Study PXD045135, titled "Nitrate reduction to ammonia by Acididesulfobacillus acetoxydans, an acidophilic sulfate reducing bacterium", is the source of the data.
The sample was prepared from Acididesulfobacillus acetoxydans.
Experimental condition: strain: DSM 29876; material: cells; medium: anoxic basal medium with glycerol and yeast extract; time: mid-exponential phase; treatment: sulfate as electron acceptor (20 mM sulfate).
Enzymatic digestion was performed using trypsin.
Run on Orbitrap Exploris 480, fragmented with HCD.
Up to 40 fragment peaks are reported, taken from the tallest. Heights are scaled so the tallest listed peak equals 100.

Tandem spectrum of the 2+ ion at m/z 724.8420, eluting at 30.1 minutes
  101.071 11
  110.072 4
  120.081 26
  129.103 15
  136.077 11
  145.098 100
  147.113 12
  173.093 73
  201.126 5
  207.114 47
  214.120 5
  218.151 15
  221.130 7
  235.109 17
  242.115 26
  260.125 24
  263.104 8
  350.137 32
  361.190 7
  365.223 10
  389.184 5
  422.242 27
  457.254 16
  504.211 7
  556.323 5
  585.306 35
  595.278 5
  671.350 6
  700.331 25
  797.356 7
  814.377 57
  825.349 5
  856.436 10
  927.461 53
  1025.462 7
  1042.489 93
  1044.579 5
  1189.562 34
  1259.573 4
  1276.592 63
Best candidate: TASFDLNDYGFAK
Posterior probability: 0.99
Modified residues: none
Calculated monoisotopic mass: 1447.6620 Da
Bond coverage: 11 of 12
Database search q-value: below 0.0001
From protein: Dihydroprymidine dehydrogenase domain II, 4Fe-4S cluster (DEACI_4127, A0A8S0WRH5)
Protein's organism: Acididesulfobacillus acetoxydans
Neutral mass: 1447.669 Da
Order taken from the database: T1-A2
Annotation: 120.081 [imm F]; 129.103 [y1-H2O]; 136.077 [imm Y]; 145.098 [a2]; 147.113 [y1]; 173.093 [b2]; 201.126 [y2-NH3]; 207.114 [int. SF-CO]; 218.151 [y2]; 235.109 [int. SF]; 242.115 [b3-H2O]; 260.125 [b3]; 263.104 [int. FD]; 350.137 [int. SFD]; 365.223 [y3]; 389.184 [b4-H2O]; 422.242 [y4]; 504.211 [b5-H2O]; 585.306 [y5]; 595.278 [y10^2]; 700.331 [y6]; 797.356 [y7-NH3]; 814.377 [y7]; 927.461 [y8]; 1025.462 [y9-NH3]; 1042.489 [y9]; 1189.562 [y10]; 1259.573 [y11-NH3]; 1276.592 [y11]
Further peaks fit a co-eluting peptide: VNGVISMGGMGAELGQDVPQGR (3+, m/z 724.69): 214.120 [b2]; 457.254 [y4]; 556.323 [y5]; 671.350 [y6]; 856.436 [y8]